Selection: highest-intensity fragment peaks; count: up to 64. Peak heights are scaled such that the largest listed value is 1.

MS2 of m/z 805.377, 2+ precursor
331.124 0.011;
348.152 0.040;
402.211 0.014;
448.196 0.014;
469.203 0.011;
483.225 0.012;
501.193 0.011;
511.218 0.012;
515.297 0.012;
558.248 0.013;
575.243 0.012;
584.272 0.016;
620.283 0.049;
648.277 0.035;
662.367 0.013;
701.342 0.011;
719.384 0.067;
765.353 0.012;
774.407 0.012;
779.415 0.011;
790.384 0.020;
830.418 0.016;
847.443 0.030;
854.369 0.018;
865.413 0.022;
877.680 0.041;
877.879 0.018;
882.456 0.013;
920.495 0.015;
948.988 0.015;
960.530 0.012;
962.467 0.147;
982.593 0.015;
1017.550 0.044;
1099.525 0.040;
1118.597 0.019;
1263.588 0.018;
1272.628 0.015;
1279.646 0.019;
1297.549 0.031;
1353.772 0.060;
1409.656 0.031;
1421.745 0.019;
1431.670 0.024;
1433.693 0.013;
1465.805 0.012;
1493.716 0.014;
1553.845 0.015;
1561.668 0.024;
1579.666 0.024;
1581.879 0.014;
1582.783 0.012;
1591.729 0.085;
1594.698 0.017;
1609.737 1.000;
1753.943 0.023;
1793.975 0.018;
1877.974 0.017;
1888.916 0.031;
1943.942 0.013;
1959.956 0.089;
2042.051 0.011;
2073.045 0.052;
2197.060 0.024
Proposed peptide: AEFYHPGQEYNVR
ID confidence: likely, 70%
Not ruled out: none
Observed mass: 1608.739 Da
Identified fragments: 1609.74 [precursor] | 962.47 [y8] | 620.28 [a5] | 1099.53 [y9] | 348.15 [b3] | 648.28 [b5] | 1409.66 [y11] | 865.41 [y7] | 790.38 [y6-H2O] | 483.23 [a4] | 511.22 [b4]

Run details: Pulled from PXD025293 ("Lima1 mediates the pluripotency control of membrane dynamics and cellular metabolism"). The sample was obtained from Mus musculus. Conditions of this sample: treatment: proximity-dependent biotinylation of Lima1 interactors; extract: anti-biotin antibody enrichment of biotinylated peptides. The sample was digested using trypsin. Data acquired on timsTOF Pro. Fragment m/z values are singly charged equivalents where a charge could be assigned, and as recorded otherwise.